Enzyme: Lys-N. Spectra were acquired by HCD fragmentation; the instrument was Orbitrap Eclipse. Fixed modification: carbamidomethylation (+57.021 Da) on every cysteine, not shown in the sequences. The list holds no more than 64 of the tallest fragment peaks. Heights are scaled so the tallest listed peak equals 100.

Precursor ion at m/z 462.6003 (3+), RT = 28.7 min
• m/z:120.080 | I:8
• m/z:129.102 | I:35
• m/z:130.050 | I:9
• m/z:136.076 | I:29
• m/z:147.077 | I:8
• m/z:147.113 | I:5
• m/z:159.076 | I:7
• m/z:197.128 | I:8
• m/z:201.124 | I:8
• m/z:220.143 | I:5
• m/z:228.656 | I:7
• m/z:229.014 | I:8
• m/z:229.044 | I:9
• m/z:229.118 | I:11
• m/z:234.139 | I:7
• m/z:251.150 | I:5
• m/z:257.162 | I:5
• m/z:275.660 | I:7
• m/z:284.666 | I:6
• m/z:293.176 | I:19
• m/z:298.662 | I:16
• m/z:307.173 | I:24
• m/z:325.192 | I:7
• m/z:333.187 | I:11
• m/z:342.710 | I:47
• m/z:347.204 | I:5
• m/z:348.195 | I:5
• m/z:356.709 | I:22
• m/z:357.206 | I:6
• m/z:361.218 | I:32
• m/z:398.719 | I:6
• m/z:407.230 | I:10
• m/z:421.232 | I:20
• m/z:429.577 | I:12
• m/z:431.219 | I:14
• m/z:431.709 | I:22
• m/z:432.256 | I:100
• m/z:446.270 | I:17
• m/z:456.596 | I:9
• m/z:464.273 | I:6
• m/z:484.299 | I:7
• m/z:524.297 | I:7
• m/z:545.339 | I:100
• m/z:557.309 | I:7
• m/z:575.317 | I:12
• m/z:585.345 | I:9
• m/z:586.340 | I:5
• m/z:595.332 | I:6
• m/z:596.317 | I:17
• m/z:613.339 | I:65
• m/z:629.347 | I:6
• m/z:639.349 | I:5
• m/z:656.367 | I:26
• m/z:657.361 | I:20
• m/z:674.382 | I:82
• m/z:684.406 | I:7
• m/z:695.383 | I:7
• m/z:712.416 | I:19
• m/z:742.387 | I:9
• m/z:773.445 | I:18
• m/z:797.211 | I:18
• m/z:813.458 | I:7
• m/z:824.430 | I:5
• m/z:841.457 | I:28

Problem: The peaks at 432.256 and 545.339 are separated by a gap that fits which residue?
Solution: A gap of 113.083 fits leucine or isoleucine (L/I), residue mass 113.084.

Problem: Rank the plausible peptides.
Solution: KRQAEVELASRV
Estimated confidence: almost certain

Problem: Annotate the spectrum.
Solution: 159.076 = internal AS | 201.124 = internal EV-CO | 229.118 = internal EV | 234.139 = b4-NH3²⁺ | 257.162 = y2-NH3 | 298.662 = b5-NH3²⁺ | 307.173 = b5²⁺ | 348.195 = b6-NH3²⁺ | 356.709 = b6²⁺ | 361.218 = y3 | 421.232 = b7²⁺ | 432.256 = y4 | 456.596 = p-H2O³⁺ | 484.299 = b4 | 545.339 = y5 | 585.345 = a5 | 595.332 = b5-H2O | 596.317 = b5-NH3 | 613.339 = b5 | 629.347 = y11²⁺ | 656.367 = y6-H2O | 657.361 = y6-NH3 | 674.382 = y6 | 695.383 = b6-NH3 | 712.416 = b6 | 773.445 = y7 | 813.458 = a7 | 824.430 = b7-NH3 | 841.457 = b7

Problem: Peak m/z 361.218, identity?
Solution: Peak at m/z 361.218, assigned y3: the last 3 residues (SRV), charge 1+.